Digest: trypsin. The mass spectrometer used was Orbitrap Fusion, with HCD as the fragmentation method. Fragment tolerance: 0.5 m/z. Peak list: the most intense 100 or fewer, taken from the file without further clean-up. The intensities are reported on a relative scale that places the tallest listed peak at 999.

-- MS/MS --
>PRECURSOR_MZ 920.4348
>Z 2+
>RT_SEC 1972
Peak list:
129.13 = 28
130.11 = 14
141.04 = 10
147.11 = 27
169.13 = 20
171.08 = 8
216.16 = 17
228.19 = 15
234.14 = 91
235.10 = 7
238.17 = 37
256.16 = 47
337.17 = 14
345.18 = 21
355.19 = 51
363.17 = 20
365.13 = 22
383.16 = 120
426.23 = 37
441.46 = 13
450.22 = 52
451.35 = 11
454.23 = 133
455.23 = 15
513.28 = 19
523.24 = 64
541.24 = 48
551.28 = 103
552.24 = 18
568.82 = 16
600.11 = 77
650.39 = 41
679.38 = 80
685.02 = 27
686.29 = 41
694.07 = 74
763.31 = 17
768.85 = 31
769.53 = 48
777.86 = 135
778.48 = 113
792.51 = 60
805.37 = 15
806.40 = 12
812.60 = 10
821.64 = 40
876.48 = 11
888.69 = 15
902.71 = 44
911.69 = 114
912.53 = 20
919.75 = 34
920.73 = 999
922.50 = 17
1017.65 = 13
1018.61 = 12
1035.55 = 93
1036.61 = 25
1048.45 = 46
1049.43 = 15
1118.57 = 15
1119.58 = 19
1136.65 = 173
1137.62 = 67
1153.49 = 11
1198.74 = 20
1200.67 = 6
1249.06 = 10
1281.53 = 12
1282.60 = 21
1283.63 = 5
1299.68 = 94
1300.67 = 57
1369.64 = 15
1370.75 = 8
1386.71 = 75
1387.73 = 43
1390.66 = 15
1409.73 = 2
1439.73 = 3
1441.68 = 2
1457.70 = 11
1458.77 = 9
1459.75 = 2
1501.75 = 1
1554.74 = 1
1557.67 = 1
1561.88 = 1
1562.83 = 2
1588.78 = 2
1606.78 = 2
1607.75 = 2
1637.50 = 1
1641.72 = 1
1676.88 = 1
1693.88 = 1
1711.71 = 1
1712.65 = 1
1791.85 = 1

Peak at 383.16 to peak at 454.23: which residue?
A gap of 71.07 fits alanine (A), residue mass 71.04.

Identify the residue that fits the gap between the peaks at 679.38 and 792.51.
The observed gap, 113.13, agrees with the residue mass of leucine or isoleucine (L/I), 113.08.

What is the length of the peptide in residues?
Peptide length = 17 residues.

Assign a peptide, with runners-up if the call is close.
1. [-17.0265]-QSSPASYTNELKTSESK (prob. 99%)

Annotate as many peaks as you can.
147.11 = y1, 234.14 = y2, 363.17 = y3, 450.22 = y4, 551.28 = y5, 679.38 = y6, 792.51 = y7, 1035.55 = y9, 1136.65 = y10, 568.82 = y10++, 1299.68 = y11, 650.39 = y11++, 1386.71 = y12, 694.07 = y12++, 1457.70 = y13, 777.86 = y14++, 821.64 = y15++, 383.16 = b4, 454.23 = b5, 541.24 = b6, 805.37 = b8, 1048.45 = b10, 1390.66 = b13, 1606.78 = b15, 129.13 = y1-H2O, 216.16 = y2-H2O, 345.18 = y3-H2O, 1017.65 = y9-H2O, 1118.57 = y10-H2O, 1119.58 = y10-NH3, 1281.53 = y11-H2O, 1282.60 = y11-NH3, 1369.64 = y12-NH3, 685.02 = y12-H2O++, 1439.73 = y13-H2O, 768.85 = y14-H2O++, 812.60 = y15-H2O++, 365.13 = b4-H2O, 523.24 = b6-H2O, 686.29 = b7-H2O, 1588.78 = b15-H2O, 171.08 = a2, 355.19 = a4, 426.23 = a5, 513.28 = a6, 911.69 = prec-H2O++, 451.35 = y4 M+1, 455.23 = b5 M+1, 552.24 = y5 M+1, 1036.61 = y9 M+1, 1049.43 = b10 M+1, 1137.62 = y10 M+1, 1283.63 = y11-NH3 M+1, 1300.67 = y11 M+1, 1370.75 = y12-NH3 M+1, 1387.73 = y12 M+1, 1458.77 = y13 M+1, 1607.75 = b15 M+1

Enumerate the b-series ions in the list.
b4, b5, b6, b8, b10, b13 and b15.

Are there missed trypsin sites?
The sequence shows 1: after K12.